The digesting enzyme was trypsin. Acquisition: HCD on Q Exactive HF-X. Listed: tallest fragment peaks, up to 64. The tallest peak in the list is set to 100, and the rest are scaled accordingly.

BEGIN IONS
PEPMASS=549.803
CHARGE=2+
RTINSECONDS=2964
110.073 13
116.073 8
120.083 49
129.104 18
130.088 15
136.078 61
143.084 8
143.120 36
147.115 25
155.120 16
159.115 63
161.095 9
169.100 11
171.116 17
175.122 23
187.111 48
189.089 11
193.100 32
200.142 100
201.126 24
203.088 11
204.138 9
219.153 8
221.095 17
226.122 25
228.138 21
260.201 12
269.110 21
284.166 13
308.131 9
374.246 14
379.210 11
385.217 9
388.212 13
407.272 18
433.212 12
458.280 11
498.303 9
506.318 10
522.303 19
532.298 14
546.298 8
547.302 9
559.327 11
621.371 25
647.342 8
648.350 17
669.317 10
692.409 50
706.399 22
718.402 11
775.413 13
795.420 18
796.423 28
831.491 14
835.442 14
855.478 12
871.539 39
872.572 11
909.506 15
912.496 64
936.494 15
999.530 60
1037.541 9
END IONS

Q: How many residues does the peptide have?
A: The peptide is 10 residues long.

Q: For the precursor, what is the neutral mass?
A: Subtract 1.00728 from the m/z and multiply the result by 2: 1097.591 Da.

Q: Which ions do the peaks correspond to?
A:
147.115 → y1 +K
260.201 → y2 +I
407.272 → y3 +F
522.303 → y4 +N[Deamidated]
621.371 → y5 +V
692.409 → y6 +A
855.478 → y7 +Y
912.496 → y8 +G
999.530 → y9 +S
187.111 → b2 +VS
129.104 → y1-H2O
130.088 → y1-NH3
169.100 → b2-H2O
226.122 → b3-H2O
159.115 → a2
308.131 → internal-SGY
433.212 → internal-AVN[Deamidated]F
120.083 → immonium F
136.078 → immonium Y

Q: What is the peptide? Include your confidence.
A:
  VSGYAVN[Deamidated]FIK (99%)

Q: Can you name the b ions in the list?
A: b2.

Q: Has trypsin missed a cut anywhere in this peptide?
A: No.

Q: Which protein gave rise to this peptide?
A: Formate acetyltransferase (pflB, A0A2X0QM41, Brochothrix thermosphacta), residues 728 to 737; the same sequence is also encoded elsewhere (other genes: 1).